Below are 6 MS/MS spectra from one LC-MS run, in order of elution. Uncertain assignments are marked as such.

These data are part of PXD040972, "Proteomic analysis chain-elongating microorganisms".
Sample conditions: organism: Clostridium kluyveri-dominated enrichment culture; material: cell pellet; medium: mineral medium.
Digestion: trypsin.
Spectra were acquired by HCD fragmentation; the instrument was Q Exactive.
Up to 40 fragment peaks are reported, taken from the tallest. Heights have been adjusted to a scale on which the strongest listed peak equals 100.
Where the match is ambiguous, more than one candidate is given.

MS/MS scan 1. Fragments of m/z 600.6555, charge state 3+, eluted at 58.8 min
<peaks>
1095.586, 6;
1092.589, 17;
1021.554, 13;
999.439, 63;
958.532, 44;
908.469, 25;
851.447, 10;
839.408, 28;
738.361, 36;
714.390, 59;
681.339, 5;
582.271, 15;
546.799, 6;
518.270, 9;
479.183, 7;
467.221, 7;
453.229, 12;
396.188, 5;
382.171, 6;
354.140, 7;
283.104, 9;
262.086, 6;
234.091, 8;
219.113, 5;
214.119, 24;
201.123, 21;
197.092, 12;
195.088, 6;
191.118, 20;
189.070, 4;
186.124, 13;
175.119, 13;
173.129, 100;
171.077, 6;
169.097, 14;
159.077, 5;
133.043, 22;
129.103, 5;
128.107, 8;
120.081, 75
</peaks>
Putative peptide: VNVN[-17.0265]GGAIALGHPVGASGAR
How sure: 0.35
Also possible: none
Ions assigned: 175.12 [y1] | 518.27 [y6] | 714.39 [y8] | 851.45 [y9] | 908.47 [y10] | 1021.55 [y11] | 1092.59 [y12] | 546.80 [y12++] | 214.12 [b2] | 467.22 [b5] | 197.09 [b2-NH3] | 186.12 [a2] | 283.10 [internal N[-17.0265]GGA]

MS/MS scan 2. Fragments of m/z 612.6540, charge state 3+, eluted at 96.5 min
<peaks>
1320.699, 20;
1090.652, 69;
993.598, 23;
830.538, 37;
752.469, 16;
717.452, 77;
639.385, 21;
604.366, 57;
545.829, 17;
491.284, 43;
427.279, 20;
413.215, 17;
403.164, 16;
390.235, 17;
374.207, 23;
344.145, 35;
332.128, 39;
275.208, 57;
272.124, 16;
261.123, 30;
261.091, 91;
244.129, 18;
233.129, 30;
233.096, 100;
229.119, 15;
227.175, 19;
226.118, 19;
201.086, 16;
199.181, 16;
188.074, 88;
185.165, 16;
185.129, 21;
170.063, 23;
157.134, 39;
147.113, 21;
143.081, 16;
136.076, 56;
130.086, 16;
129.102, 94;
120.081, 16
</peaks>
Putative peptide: MEAALDDPYILITDKK
How sure: 0.75
Also possible: none
Ions assigned: 147.11 [y1] | 275.21 [y2] | 390.24 [y3] | 491.28 [y4] | 604.37 [y5] | 717.45 [y6] | 830.54 [y7] | 993.60 [y8] | 1090.65 [y9] | 545.83 [y9++] | 1320.70 [y11] | 261.09 [b2] | 332.13 [b3] | 403.16 [b4] | 129.10 [y1-H2O] | 130.09 [y1-NH3] | 233.10 [a2] | 143.08 [internal AA] | 157.13 [internal AL-CO] | 185.13 [internal AL] | 199.18 [internal IL-CO] | 201.09 [internal EA] | 227.18 [internal IL] | 229.12 [internal LD] | 233.13 [internal PY-CO] | 244.13 [internal DK] | 261.12 [internal PY] | 272.12 [internal EAA] | 344.15 [internal LDD] | 374.21 [internal PYI] | 136.08 [immonium Y]

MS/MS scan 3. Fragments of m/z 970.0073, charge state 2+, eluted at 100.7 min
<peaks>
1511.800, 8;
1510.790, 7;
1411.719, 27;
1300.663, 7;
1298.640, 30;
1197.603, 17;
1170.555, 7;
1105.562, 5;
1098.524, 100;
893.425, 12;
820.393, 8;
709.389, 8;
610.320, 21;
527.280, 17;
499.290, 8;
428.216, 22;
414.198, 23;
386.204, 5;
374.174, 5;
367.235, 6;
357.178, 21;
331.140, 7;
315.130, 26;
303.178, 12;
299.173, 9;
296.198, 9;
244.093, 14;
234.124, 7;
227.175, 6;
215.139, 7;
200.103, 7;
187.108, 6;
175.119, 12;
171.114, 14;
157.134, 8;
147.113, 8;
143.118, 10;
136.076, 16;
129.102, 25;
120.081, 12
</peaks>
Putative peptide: IDQAVITVPAYFTSEQR picked at isotope +1
How sure: 0.99
Also possible: none
Ions assigned: 175.12 [y1] | 303.18 [y2] | 1098.52 [y9] | 1197.60 [y10] | 1298.64 [y11] | 1411.72 [y12] | 1510.79 [y13] | 357.18 [b3] | 428.22 [b4] | 527.28 [b5] | 499.29 [a5] | 143.12 [internal AV-CO] | 171.11 [internal AV] | 200.10 [internal QA] | 215.14 [internal IT] | 244.09 [internal DQ] | 299.17 [internal QAV] | 315.13 [internal DQA] | 414.20 [internal DQAV] | 120.08 [immonium F] | 136.08 [immonium Y] | 1511.80 [y13 isotope]

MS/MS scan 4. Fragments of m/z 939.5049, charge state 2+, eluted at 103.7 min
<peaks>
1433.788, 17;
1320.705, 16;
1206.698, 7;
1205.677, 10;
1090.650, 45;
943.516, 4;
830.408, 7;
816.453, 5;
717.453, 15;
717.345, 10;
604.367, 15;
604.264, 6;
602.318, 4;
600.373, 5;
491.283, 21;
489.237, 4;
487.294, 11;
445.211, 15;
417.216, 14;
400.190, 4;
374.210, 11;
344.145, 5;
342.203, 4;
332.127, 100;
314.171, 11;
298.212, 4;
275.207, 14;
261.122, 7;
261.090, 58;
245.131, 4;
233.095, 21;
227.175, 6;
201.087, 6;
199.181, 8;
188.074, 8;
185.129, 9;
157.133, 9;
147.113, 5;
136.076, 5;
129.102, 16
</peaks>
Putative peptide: none found

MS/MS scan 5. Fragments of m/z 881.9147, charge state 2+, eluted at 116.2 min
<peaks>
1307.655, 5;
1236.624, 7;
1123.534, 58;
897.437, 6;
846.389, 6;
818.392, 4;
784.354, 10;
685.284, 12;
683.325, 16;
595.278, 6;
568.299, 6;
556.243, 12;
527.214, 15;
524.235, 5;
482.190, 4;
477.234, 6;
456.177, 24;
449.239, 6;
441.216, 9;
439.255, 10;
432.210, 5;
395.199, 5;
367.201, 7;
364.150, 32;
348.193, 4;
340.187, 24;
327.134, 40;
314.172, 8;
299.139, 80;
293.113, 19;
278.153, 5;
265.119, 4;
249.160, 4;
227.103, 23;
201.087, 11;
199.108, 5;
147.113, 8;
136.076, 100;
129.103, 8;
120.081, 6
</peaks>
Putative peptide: YYEALPEIVEN[+0.9840]YMK
How sure: 0.99
Also possible: none
Ions assigned: 147.11 [y1] | 278.15 [y2] | 441.22 [y3] | 556.24 [y4] | 685.28 [y5] | 784.35 [y6] | 897.44 [y7] | 1123.53 [y9] | 1236.62 [y10] | 1307.66 [y11] | 327.13 [b2] | 456.18 [b3] | 527.21 [b4] | 129.10 [y1-H2O] | 299.14 [a2] | 199.11 [internal PE-CO] | 201.09 [internal EA] | 227.10 [internal PE] | 265.12 [internal YE-CO] | 293.11 [internal YE] | 314.17 [internal EAL] | 340.19 [internal LPE] | 364.15 [internal YEA] | 439.26 [internal PEIV] | 477.23 [internal YEAL] | 568.30 [internal PEIVE] | 683.33 [internal PEIVEN[+0.9840]] | 136.08 [immonium Y]

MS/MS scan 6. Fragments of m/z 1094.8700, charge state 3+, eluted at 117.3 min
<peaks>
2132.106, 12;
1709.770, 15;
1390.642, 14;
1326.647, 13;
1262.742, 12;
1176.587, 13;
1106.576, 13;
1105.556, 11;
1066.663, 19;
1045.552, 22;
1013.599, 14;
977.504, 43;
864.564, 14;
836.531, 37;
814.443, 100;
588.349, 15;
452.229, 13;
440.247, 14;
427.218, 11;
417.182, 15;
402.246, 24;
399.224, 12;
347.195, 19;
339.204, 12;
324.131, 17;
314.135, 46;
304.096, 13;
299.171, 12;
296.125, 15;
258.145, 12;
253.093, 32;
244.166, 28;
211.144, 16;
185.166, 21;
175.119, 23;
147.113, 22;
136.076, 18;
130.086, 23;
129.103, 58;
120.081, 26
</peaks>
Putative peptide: KGPVLIDIPTDIMEEDM[+15.9949]DFQYPESVNIR picked at isotope +2
How sure: 0.60
Also possible: KGPVLIDIPTDIM[+15.9949]EEDMDFQYPESVNIR picked at isotope +2 [0.30]
The doubt is over which residue is modified.
Ions assigned, taking the likeliest candidate: 175.12 [y1] | 402.25 [y3] | 588.35 [y5] | 814.44 [y7] | 977.50 [y8] | 1105.56 [y9] | 836.53 [b8] | 1262.74 [b12] | 1390.64 [b24++] | 296.13 [internal PTD-H2O] | 314.14 [internal PTD] | 427.22 [internal DIPT] | 120.08 [immonium F] | 136.08 [immonium Y]